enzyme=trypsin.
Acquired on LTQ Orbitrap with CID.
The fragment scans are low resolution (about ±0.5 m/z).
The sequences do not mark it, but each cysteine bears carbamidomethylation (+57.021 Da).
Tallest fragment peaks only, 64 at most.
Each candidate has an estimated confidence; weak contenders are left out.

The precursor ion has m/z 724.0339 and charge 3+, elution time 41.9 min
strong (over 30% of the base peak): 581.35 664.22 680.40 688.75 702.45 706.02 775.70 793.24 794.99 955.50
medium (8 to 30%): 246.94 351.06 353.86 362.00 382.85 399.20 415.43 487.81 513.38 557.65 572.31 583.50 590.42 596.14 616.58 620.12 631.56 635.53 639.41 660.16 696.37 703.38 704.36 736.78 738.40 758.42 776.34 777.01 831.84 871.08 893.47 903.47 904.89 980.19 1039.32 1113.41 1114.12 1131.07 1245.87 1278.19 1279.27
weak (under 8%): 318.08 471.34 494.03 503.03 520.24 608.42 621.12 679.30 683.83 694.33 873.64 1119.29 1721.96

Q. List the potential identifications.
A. IM[Oxidation]TEEPDADIFVLVPEHAK
Est. probability: 99%

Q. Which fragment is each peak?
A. {"581.35": "y5", "793.24": "y7", "1039.32": "y9", "520.24": "y9^2", "775.70": "y14^2", "904.89": "y16^2", "955.50": "y17^2", "362.00": "b3", "620.12": "b5", "1278.19": "b11", "794.99": "b14^2", "1113.41": "b10-H2O", "736.78": "b13-H2O^2", "680.40": "y6 or b12-H2O^2", "621.12": "b5 M+1"}

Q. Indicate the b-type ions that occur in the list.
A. b3, b5, b11 and b14.

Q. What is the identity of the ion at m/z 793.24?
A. The ion at m/z 793.24 is y7, corresponding to the last 7 residues (LVPEHAK), charge 1+.

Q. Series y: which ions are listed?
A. y5, y7, y9, y14, y16 and y17.